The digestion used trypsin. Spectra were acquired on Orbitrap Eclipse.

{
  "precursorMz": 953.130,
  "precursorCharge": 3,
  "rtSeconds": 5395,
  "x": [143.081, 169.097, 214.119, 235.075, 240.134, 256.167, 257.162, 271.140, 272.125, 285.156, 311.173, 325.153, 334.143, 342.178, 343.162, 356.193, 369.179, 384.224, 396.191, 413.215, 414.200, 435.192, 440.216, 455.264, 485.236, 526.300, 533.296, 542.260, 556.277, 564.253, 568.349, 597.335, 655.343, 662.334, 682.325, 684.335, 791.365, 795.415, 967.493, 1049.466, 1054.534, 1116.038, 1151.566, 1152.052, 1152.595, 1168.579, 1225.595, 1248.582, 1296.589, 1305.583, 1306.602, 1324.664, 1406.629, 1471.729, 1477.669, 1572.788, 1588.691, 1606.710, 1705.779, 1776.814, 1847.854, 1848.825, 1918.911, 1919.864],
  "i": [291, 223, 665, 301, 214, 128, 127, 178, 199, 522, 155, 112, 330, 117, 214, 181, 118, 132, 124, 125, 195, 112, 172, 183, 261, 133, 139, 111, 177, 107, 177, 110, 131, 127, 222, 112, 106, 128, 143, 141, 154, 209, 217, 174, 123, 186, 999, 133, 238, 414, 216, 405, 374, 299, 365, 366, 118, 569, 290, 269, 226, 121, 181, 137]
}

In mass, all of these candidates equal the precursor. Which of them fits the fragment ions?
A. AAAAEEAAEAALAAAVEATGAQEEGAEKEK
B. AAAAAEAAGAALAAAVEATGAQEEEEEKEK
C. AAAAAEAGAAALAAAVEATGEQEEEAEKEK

B fits best.

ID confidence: very strong
Marked peaks:
143.081	b(2)
214.119	b(3)
256.167	int. AAL
257.162	a(4)
271.140	int. AAGA
272.125	int. AAE
285.156	b(4)
343.162	int. AAAE
356.193	b(5)
396.191	y(6)(2+)
485.236	b(6)
533.296	y(4)
556.277	b(7)
662.334	y(5)
684.335	b(9)
1049.466	y(8)
1116.038	y(22)(2+)
1151.566	y(23)(2+)
1152.595	b(15)
1305.583	y(11)
1406.629	y(12)
1477.669	y(13)
1588.691	y(14)-H2O
1606.710	y(14)
1705.779	y(15)
1776.814	y(16)
1847.854	y(17)
Probable second peptide in the scan: M(+15.99)SVTFVGNSTAIQEMFK/2 at m/z 953.46, with b(2) 235.075, b(3) 334.143, b(4) 435.192, y(5) 682.325, y(8) 967.493, y(11) 1225.595, y(12) 1324.664, y(13) 1471.729